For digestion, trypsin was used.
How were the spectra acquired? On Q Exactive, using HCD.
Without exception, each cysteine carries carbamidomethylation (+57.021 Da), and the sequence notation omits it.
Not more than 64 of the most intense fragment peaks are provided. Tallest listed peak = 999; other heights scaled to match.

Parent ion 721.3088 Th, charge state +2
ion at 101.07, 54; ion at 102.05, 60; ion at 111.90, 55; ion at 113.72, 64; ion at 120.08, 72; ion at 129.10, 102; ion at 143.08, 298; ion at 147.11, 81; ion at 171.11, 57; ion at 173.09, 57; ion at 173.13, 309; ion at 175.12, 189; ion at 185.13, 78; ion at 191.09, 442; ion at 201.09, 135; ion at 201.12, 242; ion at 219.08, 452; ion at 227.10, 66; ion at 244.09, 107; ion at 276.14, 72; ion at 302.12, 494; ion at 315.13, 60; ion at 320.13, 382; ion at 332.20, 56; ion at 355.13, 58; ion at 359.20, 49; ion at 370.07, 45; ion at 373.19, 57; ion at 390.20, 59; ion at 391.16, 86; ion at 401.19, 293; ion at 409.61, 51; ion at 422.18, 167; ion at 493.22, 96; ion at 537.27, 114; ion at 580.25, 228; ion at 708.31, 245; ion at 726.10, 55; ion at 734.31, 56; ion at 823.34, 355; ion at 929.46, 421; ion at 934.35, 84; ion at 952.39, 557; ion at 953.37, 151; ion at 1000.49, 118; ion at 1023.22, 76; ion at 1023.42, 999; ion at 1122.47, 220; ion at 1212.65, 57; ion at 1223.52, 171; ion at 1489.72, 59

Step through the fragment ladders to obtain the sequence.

Neutral mass 1440.603 Da (precursor m/z 721.3088, 2+).

y-ion ladder, read starting at the C-terminus, from H2O plus a proton (19.018):
y1 175.12: +156.10 = R
y3 422.18: +247.06 = a gap that may be C(+57.02) + S (this step gives no order)
y4 493.22: +71.04 = A
y5 580.25: +87.03 = S
y6 708.31: +128.06 = Q
y7 823.34: +115.03 = D
y8 952.39: +129.05 = E
y9 1023.42: +71.03 = A
Intact peptide (MH+) less the final y ion: 418.19 = a gap (residues unknown)

Reading the b ions from the N-terminus, with a proton (1.007) as the start:
b2 219.08: +218.07 = a gap that may be A + M(+15.99), or M + S (this step gives no order)
b3 320.13: +101.05 = T
b? 734.31: +414.18 = a gap (residues unknown)

The complement of y 1023.42 lies 99.07 from b 320.13: V

What the steps support is {218.07}TVAEDQSA{247.06}R; they leave the rest open.

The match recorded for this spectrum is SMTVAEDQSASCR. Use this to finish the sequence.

- SM: calculated 218.073, observed 218.07
- SC[Carbamidomethyl]: calculated 247.063, observed 247.06
Peptide mass: 1440.597 Da (calculated).

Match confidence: 99%
Peak identities: 1023.42 = y9 | 952.39 = y8 | 302.12 = b3-H2O | 219.08 = b2 | 191.09 = a2 | 320.13 = b3 | 823.34 = y7 | 173.13 = int(TV-CO) | 401.19 = b4-H2O | 708.31 = y6 | 201.12 = int(TV) | 580.25 = y5 | 175.12 = y1 | 422.18 = y3 | 201.09 = int(AE) | 244.09 = int(DQ) | 493.22 = y4 | 102.05 = immonium E | 173.09 = int(AE-CO) | 171.11 = int(VA) | 734.31 = b7 | 101.07 = immonium Q